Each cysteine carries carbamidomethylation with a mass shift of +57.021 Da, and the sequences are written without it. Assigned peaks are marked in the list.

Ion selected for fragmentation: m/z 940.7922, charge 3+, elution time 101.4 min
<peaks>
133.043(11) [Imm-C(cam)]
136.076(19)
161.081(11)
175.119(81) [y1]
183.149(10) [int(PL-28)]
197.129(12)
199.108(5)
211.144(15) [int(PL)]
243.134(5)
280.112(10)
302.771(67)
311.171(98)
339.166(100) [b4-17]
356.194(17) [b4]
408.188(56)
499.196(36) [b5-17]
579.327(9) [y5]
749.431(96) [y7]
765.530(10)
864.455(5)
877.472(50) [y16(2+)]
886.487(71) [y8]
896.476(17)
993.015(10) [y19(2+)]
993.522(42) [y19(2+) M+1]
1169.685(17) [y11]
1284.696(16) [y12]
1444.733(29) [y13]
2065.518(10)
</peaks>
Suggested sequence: QAGVCFGDSGSPLVCN(deam)GLIHGIASFVR picked at isotope +1
Estimated probability: 0.90
Bond coverage: 10 of 26
Protein: Neutrophil elastase (ELANE, P08246)
Stretches of unproven order: Q1-V4, C5-D8, S9-S11, P12-V14, G17-I19, G21-I22, A23-V26

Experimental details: The sample was obtained from Homo sapiens. Conditions of this sample: material: dental calculus; extract: demineralized, SP3 protein extraction. Peptides were produced with trypsin as the protease. The data come from Q Exactive.